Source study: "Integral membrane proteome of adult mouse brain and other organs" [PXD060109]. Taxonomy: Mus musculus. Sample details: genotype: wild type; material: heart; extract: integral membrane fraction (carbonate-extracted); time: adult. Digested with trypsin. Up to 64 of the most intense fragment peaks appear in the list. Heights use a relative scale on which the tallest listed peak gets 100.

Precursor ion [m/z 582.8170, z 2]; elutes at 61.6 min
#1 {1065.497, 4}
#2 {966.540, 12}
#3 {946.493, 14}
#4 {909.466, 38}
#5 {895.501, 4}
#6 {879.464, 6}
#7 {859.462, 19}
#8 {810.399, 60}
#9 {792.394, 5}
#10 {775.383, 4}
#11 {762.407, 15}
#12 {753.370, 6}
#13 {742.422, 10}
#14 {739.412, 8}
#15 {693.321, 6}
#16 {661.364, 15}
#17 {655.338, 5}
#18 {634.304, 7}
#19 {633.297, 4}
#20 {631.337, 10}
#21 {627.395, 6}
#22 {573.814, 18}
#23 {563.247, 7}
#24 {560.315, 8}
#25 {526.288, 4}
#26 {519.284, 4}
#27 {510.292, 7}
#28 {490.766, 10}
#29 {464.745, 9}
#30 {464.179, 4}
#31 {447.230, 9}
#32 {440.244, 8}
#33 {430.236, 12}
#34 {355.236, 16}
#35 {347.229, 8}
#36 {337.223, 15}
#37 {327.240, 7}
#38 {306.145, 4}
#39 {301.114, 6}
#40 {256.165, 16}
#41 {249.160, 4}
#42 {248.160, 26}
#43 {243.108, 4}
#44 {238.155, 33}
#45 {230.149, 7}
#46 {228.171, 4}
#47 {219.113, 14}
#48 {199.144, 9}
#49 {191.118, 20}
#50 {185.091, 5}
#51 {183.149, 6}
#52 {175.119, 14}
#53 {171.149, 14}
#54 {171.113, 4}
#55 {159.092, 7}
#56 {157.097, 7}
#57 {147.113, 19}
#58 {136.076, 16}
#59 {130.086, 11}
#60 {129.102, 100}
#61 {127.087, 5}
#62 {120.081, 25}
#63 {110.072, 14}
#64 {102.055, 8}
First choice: (+27.99)-VKVGNEYVTK
Certainty: good, 85%
Elemental formula: C52H85N13O17
Calculated monoisotopic mass: 1163.6186 Da
Share of listed intensity explained: 55%
Bond coverage: 8 of 9
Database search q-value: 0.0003
Stretches of unproven order: N5-E6
Annotated peaks: 102.055 immonium E | 129.102 y1-H2O | 130.086 y1-NH3 | 136.076 immonium Y | 147.113 y1 | 157.097 internal-VG | 228.171 a2 | 230.149 y2-H2O | 238.155 b2-H2O | 248.160 y2 | 256.165 b2 | 301.114 internal-GNE | 327.240 a3 | 337.223 b3-H2O | 347.229 y3 | 355.236 b3 | 464.179 internal-GNEY | 510.292 y4 | 519.284 y9++ | 573.814 p-H2O++ | 655.338 b6 | 753.370 y6 | 792.394 y7-H2O | 810.399 y7 | 909.466 y8